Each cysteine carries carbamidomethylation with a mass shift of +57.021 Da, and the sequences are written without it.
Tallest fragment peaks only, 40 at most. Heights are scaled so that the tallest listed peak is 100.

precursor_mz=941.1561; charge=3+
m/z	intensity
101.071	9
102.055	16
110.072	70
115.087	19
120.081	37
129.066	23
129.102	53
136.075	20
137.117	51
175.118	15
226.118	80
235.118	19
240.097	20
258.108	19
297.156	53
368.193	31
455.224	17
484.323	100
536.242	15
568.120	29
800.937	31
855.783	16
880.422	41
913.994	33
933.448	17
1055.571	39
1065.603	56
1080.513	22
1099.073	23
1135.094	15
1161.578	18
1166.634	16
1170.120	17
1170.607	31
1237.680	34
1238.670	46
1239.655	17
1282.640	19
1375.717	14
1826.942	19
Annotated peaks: 175.118 is y1 +R; 484.323 is y4 +PLV; 1065.603 is y10; 1166.634 is y11 +T; 800.937 is y15^2; 1826.942 is y17 +PE; 913.994 is y17^2; 1055.571 is y20^2 +PSV; 1099.073 is y21^2 +S; 1170.120 is y23^2 +AA; 258.108 is b2 +Q(deam)Q; 240.097 is b2-18; 536.242 is b5-18; 102.055 is a1; 226.118 is QP internal; 235.118 is PH internal; 297.156 is PQA internal; 368.193 is PQAA internal; 455.224 is PQAAS internal; 101.071 is imm. Q; 110.072 is imm. H
Sequence: Q(deam)QPQAASPSVPEPHSLTPVAQADPLVR (55%) or QQ(deam)PQAASPSVPEPHSLTPVAQADPLVR (30%)
Source protein: Caprin-1 (CAPRIN1, Q14444); Organism: Homo sapiens; Neutral mass: 2820.446 Da

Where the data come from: Sample: Homo sapiens. Conditions of this sample: strain: MCF-7; material: cell lysate; method: SILAC, Q Exactive; silac pair: MCF-7 vs MCF-7 control. Fragment ions were generated by HCD.